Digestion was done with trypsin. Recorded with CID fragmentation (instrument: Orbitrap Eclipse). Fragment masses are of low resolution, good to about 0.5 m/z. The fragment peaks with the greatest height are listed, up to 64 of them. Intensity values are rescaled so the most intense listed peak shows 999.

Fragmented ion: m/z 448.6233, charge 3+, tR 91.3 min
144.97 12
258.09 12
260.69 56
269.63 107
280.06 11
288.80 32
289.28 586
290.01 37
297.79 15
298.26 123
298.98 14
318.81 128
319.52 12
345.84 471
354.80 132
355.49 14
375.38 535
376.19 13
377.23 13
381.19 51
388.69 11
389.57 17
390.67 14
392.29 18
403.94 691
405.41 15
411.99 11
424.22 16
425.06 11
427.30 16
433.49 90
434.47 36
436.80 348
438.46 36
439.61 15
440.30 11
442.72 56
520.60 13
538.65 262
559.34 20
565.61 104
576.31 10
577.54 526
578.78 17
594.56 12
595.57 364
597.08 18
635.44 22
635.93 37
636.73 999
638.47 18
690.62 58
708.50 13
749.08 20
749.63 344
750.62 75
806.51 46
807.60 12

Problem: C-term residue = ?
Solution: K = lysine.

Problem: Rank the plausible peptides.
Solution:
1. [+304.2071]-FLALGSK[+304.2071] (good)

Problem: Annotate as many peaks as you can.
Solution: 538.65 is y2, 595.57 is y3, 298.26 is y3^2, 354.80 is y4^2, 565.61 is b2, 636.73 is b3, 318.81 is b3^2, 749.63 is b4, 375.38 is b4^2, 806.51 is b5, 403.94 is b5^2, 433.49 is y1-H2O, 690.62 is y4-H2O, 750.62 is b4 M+1, 807.60 is b5 M+1

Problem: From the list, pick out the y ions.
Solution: y2, y3 and y4.

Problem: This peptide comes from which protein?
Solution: Protein 4.1 (Epb41, P48193), residues 501 to 507; it is shared, with other genes numbering 1.

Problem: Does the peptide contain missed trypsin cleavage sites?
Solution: Zero missed sites.

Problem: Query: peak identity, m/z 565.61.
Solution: m/z 565.61 is labelled b2, which refers to the first 2 residues (FL), charge 1+.